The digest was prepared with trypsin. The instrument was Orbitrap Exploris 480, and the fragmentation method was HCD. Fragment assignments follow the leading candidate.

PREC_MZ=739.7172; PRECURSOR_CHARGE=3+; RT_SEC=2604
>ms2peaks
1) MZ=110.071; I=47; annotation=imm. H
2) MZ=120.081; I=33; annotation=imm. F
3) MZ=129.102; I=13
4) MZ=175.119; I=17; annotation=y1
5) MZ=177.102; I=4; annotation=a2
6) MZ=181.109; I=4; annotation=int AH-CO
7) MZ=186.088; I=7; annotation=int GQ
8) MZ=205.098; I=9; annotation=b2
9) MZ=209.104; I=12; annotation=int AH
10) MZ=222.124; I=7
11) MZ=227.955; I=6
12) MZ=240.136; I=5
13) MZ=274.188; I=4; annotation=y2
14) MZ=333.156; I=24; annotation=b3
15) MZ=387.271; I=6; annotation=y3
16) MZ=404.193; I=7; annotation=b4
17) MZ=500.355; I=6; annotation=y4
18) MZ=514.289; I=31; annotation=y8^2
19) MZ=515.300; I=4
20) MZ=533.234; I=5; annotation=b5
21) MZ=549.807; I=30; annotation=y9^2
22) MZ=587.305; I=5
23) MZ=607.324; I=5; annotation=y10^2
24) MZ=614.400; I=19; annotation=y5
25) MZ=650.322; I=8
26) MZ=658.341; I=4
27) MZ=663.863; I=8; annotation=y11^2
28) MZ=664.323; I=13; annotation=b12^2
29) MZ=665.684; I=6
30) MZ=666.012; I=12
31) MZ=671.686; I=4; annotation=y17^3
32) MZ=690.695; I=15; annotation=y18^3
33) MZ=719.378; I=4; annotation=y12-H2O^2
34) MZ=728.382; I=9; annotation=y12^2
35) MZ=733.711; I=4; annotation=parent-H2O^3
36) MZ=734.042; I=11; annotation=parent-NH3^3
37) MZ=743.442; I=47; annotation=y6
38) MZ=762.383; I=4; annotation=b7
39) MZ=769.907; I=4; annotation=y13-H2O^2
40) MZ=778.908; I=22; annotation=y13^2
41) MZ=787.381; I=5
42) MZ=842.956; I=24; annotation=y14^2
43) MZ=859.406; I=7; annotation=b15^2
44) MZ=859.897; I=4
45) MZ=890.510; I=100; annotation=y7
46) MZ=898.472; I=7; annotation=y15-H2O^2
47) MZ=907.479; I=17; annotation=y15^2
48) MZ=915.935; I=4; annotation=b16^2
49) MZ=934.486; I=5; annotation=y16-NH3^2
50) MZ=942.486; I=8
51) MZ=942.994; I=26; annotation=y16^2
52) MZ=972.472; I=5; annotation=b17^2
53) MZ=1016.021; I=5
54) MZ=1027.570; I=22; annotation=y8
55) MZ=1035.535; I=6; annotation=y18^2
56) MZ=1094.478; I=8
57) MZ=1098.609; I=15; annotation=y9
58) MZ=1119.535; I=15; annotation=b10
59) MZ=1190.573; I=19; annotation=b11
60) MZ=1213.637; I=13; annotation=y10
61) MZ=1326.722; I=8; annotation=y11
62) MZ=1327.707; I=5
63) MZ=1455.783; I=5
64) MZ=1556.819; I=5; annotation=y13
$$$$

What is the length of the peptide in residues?
Peptide length = 19 residues.

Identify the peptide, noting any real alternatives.
FGQAEKTELDAHFENLLVR
Match probability: 0.99